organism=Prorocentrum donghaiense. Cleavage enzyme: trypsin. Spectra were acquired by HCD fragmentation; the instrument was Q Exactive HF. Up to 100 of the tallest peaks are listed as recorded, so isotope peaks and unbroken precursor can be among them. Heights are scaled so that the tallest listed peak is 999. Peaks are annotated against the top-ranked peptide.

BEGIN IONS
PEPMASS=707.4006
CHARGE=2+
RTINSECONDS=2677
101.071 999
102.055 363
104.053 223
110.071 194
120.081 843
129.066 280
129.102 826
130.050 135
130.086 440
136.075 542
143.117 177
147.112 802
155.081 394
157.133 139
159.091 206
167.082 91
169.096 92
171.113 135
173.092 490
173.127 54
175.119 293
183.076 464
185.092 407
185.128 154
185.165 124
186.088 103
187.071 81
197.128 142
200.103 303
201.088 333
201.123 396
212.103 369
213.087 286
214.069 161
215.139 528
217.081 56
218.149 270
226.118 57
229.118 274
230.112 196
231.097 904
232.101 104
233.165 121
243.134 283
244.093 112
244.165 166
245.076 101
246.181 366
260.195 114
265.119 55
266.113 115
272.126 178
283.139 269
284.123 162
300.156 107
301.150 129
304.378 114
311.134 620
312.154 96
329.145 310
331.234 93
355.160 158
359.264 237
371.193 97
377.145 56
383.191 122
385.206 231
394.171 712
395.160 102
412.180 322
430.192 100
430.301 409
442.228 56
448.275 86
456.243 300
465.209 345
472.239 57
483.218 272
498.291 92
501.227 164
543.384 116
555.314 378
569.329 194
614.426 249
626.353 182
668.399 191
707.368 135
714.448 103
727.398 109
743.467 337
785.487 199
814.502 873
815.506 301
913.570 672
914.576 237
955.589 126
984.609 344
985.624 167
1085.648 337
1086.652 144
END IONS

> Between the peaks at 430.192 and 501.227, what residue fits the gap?
Observed difference: 71.035. Matching residue: alanine (A). Residue mass: 71.037.

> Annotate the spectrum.
101.07 immonium Q, 814.50 y8, 129.10 y1-H2O, 147.11 y1, 913.57 y9, 311.13 b3-H2O, 173.09 a2, 183.08 b2-H2O, 130.09 y1-NH3, 430.30 y4, 246.18 y2, 102.06 a1, 984.61 y10, 743.47 y7, 1085.65 y11, 201.09 b2, 412.18 b4-H2O, 329.15 b3, 815.51 y8 isotope, 483.22 b5-H2O, 614.43 y6, 359.26 y3, 914.58 y9 isotope, 385.21 AEAL internal, 272.13 AEA internal, 501.23 b5, 1086.65 y11 isotope, 301.15 a3, 543.38 y5, 300.16 VAE internal, 430.19 b4, 371.19 AVAE internal

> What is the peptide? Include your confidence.
EAQTAVAEALAIVK, 99%

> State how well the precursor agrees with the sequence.
The m/z should be 707.4010 in theory, so the error is -0.6 ppm.